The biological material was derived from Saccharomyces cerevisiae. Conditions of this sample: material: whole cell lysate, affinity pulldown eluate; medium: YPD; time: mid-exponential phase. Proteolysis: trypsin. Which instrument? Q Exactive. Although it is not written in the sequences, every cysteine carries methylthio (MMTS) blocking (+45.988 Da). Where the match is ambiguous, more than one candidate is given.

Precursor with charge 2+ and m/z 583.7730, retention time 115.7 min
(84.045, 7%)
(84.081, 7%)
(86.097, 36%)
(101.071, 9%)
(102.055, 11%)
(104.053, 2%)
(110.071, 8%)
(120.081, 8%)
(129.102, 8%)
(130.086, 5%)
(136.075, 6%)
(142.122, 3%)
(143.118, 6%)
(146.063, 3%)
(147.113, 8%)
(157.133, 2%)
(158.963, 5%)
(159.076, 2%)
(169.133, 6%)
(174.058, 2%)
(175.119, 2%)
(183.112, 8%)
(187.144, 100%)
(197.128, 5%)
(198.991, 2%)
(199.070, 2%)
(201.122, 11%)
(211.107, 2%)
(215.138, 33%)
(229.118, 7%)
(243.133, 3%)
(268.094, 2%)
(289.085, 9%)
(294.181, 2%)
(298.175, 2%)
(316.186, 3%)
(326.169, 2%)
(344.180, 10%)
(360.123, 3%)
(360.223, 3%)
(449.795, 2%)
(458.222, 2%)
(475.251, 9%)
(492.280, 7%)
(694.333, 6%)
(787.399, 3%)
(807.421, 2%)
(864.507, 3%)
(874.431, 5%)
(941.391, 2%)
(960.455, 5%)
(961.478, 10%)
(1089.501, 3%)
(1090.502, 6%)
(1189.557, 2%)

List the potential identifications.
(ac)-MDAISDPTFK [99%]

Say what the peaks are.
86.097 [imm(L/I)]; 475.251 [y4-NH3+]; 289.085 [b2+]; 129.102 [y1-H2O+]; 120.081 [imm(F)]; 147.113 [y1+]; 492.280 [y4+]; 84.081 [imm(K-NH3)]; 694.333 [y6+]; 130.086 [y1-NH3+]; 146.063 [a1+]; 360.123 [b3+]; 174.058 [b1+]; 807.421 [y7+]; 294.181 [y2+]; 104.053 [imm(M)]

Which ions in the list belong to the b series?
b1, b2 and b3.

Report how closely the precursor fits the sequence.
Expected m/z 583.7735; deviation -0.9 ppm.

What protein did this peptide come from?
General transcription and DNA repair factor IIH subunit TFB4 (TFB4, Q12004), residues 1 to 10.